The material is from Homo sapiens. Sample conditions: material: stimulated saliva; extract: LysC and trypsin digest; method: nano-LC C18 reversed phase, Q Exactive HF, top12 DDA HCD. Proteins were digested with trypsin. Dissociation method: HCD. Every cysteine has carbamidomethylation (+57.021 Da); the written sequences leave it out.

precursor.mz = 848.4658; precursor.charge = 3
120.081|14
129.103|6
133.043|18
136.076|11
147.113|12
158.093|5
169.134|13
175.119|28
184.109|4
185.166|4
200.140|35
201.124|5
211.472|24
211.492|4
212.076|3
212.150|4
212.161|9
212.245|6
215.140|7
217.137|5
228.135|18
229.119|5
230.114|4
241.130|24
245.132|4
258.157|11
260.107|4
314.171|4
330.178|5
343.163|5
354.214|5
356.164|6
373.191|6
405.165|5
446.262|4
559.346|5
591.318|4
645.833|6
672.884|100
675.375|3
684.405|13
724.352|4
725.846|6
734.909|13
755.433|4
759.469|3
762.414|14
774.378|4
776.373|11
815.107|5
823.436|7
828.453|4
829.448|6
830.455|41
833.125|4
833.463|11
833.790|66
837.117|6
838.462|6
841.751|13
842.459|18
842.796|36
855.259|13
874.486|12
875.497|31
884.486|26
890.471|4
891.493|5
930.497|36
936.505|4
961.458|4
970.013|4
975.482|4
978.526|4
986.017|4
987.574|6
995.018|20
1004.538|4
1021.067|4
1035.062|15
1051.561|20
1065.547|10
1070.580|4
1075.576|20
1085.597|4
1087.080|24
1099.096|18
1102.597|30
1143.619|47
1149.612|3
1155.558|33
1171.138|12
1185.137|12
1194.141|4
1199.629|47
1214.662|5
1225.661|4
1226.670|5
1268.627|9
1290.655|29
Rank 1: TRLALEAEVSELRAELSSLQTAR 99%
Mods: none
Calculated monoisotopic mass: 2542.3715 Da
Error: +1.6 ppm
Intensity explained: 54%
Cleavages seen: 18 of 22
Protein match: Myosin-14 (MYH14, Q7Z406)
Protein positions: 1242-1264
Taxon: Homo sapiens
Precursor neutral mass: 2542.376 Da
Residues the ladder does not order: T1-R2, A7-E8, V9-S10, L12-R13
Fragment matches:
mz,ion
158.093,y1-NH3
175.119,y1
201.124,internal LS
229.119,internal EV
230.114,internal QT
241.130,b2-NH3
258.157,b2
314.171,internal ALE
330.178,y3-NH3
354.214,b3-NH3
591.318,b11-H2O²⁺
672.884,y12²⁺
675.375,y6
684.405,b6
734.909,b13²⁺
762.414,y7
830.455,y15²⁺
842.459,parent-H2O³⁺
842.796,parent-NH3³⁺
875.497,y8
884.486,b8
891.493,b16²⁺
930.497,y17²⁺
970.013,b18-NH3²⁺
978.526,b18²⁺
986.017,y18-H2O²⁺
995.018,y18²⁺
1004.538,y9
1035.062,b19²⁺
1051.561,y19²⁺
1070.580,b10
1075.576,y10
1087.080,y20²⁺
1099.096,b20²⁺
1143.619,y21²⁺
1149.612,b21²⁺
1185.137,b22²⁺
1199.629,b11
1214.662,y11-NH3